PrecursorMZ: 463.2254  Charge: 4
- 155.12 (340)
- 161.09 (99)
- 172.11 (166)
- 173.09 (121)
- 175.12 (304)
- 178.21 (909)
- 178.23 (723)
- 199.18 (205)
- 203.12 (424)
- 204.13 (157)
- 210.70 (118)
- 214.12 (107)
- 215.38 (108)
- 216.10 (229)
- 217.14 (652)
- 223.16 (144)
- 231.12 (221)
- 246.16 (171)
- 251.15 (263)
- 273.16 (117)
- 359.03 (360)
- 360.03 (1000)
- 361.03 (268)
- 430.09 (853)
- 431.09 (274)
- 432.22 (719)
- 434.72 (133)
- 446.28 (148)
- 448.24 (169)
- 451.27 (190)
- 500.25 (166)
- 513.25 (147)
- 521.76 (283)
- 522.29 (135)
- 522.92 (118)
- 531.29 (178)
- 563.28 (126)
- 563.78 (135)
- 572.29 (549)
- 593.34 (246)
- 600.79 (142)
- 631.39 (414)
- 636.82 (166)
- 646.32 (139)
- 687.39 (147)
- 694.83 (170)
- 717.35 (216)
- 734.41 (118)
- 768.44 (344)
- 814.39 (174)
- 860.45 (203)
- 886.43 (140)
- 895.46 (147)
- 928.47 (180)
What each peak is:
- y1, 175.12
- a2, 203.12
- b2, 231.12
- y7-NH3^2, 513.25
- y7^2, 521.76
- y8-H2O^2, 563.28
- y8-NH3^2, 563.78
- y8^2, 572.29
- y4, 631.39
- y9-H2O^2, 636.82
- y5, 768.44
- y6, 928.47
Best match: VMSQNFTNC[+57.0215]HTK[+114.0429]IR (confidence 99%)
PTMs: carbamidomethylation on C9 and a diglycine remnant of ubiquitin on K12
Elemental formula: C76H124N26O24S2
Theoretical neutral mass: 1848.8723 Da
Explained intensity: 23%
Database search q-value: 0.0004
Organism: Homo sapiens
Measured neutral mass: 1848.872 Da

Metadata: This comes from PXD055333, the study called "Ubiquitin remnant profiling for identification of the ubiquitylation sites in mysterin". The analysed material came from Homo sapiens. Experimental condition: strain: HEK293T; material: cells; genotype: mysterin RING finger and ATPase mutant (H4014N/K2426A/K2775A) overexpression; extract: K-ε-GG ubiquitin remnant peptide enrichment. Protease used: trypsin. MS2 spectra: HCD, acquired on Orbitrap Fusion Lumos.